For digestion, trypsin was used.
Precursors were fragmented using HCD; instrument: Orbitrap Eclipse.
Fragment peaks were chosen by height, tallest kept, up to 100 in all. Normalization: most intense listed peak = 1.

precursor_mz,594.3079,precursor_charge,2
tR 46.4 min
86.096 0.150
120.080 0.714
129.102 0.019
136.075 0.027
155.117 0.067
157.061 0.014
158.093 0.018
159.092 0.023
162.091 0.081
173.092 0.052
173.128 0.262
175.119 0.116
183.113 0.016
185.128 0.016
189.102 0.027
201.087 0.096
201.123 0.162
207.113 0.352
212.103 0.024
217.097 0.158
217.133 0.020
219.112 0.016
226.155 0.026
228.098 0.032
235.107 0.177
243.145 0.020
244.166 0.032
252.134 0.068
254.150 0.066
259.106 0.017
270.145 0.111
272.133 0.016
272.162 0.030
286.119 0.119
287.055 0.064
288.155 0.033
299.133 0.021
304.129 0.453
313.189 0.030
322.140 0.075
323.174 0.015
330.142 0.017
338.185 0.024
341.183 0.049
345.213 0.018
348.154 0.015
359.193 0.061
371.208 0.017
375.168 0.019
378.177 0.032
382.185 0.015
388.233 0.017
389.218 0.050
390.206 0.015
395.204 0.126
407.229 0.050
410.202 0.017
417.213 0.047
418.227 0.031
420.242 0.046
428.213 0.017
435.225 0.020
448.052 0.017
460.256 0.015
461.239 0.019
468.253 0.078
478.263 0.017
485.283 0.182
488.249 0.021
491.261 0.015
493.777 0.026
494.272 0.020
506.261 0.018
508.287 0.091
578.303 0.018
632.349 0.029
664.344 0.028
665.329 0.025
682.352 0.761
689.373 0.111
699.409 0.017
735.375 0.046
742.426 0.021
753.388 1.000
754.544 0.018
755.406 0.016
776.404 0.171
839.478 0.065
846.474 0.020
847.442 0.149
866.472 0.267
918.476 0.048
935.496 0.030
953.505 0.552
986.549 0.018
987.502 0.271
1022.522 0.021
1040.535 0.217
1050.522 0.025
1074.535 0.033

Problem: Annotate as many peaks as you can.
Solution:
86.096	Imm-L/I
120.080	Imm-F
136.075	Imm-Y
158.093	y1-NH3
173.128	internal SL-CO
175.119	y1
183.113	internal SL-H2O
185.128	internal LA
201.123	internal SL
207.113	a2
217.097	b2-H2O
235.107	b2
254.150	internal SLA-H2O
270.145	internal SSL-H2O
272.162	internal SLA
288.155	internal SSL
304.129	b3-H2O
322.140	b3
338.185	y2
359.193	internal SSLA
378.177	y3-NH3
395.204	y3
407.229	a4
417.213	b4-H2O
435.225	b4
468.253	y9-H2O²⁺
478.263	a5
488.249	b5-H2O
491.261	y4-NH3
506.261	b5
508.287	y4
664.344	y6-H2O
665.329	y6-NH3
682.352	y6
735.375	y7-H2O
753.388	y7
866.472	y8
935.496	y9-H2O
953.505	y9
1022.522	y10-H2O
1040.535	y10

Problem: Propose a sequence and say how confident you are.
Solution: {"FSSLASSLGYR": "99%"}

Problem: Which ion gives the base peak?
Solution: m/z 753.388 = y7; the last 7 residues (ASSLGYR), charge 1+.

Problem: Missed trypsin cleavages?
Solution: The peptide contains none.

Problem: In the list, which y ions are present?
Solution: y1, y2, y3, y4, y6, y7, y8, y9 and y10.

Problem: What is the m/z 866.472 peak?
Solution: Ion: y8. m/z: 866.472. Corresponds to the last 8 residues (LASSLGYR), charge 1+.